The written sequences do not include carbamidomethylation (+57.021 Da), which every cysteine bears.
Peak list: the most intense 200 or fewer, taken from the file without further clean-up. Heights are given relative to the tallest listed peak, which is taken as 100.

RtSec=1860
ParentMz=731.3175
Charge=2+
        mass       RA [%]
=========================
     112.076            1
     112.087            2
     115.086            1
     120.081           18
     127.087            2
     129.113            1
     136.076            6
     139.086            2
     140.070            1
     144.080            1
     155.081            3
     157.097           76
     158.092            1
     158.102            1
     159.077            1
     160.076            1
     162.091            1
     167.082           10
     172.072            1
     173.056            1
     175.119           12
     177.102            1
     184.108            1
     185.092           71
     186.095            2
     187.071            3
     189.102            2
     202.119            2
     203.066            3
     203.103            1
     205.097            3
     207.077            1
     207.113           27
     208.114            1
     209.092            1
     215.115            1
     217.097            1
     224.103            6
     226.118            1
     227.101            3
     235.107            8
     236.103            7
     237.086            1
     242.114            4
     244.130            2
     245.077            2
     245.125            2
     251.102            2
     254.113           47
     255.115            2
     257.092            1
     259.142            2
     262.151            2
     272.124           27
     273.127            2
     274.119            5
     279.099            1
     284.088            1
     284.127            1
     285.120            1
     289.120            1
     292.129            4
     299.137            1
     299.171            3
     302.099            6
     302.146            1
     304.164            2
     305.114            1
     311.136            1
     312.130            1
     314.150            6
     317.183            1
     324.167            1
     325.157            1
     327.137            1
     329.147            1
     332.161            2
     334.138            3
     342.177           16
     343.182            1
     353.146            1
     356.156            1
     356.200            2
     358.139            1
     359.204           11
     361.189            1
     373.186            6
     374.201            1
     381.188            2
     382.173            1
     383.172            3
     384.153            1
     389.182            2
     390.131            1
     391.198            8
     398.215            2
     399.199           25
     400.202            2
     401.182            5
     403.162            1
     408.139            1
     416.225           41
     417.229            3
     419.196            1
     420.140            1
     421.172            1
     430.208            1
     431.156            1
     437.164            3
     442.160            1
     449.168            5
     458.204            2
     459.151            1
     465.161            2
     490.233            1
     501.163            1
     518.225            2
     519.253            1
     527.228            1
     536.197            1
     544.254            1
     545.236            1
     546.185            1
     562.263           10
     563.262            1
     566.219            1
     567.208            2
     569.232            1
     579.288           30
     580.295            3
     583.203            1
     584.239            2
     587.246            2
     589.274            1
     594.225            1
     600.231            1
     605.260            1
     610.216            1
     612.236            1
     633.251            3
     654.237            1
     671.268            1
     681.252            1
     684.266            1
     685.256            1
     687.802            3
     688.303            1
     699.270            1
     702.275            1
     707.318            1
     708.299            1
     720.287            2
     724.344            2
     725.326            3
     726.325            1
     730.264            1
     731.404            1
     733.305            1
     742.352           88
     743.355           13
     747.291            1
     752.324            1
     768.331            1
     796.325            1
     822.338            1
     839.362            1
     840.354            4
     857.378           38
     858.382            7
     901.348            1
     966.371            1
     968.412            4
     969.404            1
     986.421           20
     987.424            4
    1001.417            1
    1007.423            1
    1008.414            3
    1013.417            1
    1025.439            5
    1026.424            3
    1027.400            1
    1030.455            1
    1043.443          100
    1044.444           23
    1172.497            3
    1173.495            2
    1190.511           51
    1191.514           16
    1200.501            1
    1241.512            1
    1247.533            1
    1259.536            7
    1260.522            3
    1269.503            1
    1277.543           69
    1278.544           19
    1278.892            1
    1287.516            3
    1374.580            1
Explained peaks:
y1 +R	175.119
y2 +S	262.151
y3 +P	359.204
y4 +G	416.225
y5 +Y	579.288
y6 +Y	742.352
y7 +D	857.378
y8 +E	986.421
y9 +G	1043.443
y10 +F	1190.511
y11 +S	1277.543
y12^2 +P	687.802
b2 +SP	185.092
b3 +S	272.124
b4 +F	419.196
b6 +GE	605.260
b7 +D	720.287
b12	1287.516
y1-17	158.092
y2-17	245.125
y3-17	342.177
y4-18	398.215
y4-17	399.199
y5-17	562.263
y6-18	724.344
y6-17	725.326
y7-18	839.362
y7-17	840.354
y8-18	968.412
y9-18	1025.439
y9-17	1026.424
y10-18	1172.497
y11-18	1259.536
y11-17	1260.522
b2-18	167.082
b3-18	254.113
b4-18	401.182
b5-18	458.204
b6-18	587.246
b7-18	702.275
b12-18	1269.503
a2	157.097
a3	244.130
a4	391.198
int. GP-28	127.087
int. GP	155.081
int. GE-28	159.077
int. FG-28	177.102
int. GE	187.071
int. FG	205.097
int. SF-28	207.113
int. SF-18	217.097
int. GPS-18	224.103
int. SF	235.107
int. GPS	242.114
int. ED	245.077
int. DY-28	251.102
int. SFG-18	274.119
int. DY	279.099
int. GED-18	284.088
int. SFG	292.129
int. GED	302.099
int. PSF-18	314.150
int. PSF	332.161
int. FGE	334.138
int. YYG	384.153
int. PSFG	389.182
int. EDY-18	390.131
int. EDY	408.139
int. SFGE	421.172
int. DYY	442.160
int. FGED	449.168
int. GEDY	465.161
int. PSFGE	518.225
int. PSFGED	633.251
imm. R-17	112.087
imm. F	120.081
imm. R	129.113
imm. Y	136.076
a2 M+1	158.102
b2 M+1	186.095
int. SF-28 M+1	208.114
b3-18 M+1	255.115
b3 M+1	273.127
y3-17 M+1	343.182
y4-17 M+1	400.202
y4 M+1	417.229
y5-17 M+1	563.262
y5 M+1	580.295
y12^2 M+1	688.303
y6-17 M+1	726.325
y6 M+1	743.355
y7 M+1	858.382
y8 M+1	987.424
y9 M+1	1044.444
y10-18 M+1	1173.495
y10 M+1	1191.514
y11 M+1	1278.544
Best hit: SPSFGEDYYGPSR, 99%
Elemental formula: C65H88N16O23 | Calculated monoisotopic mass: 1460.6208 Da | Mass error: -0.3 ppm | Measured neutral mass: 1460.620 Da

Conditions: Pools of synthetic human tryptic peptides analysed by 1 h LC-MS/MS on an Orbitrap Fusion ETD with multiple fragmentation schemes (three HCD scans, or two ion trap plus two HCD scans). The sample: run type: standard. Precursors were fragmented using HCD. These are synthetic peptides, not a digest.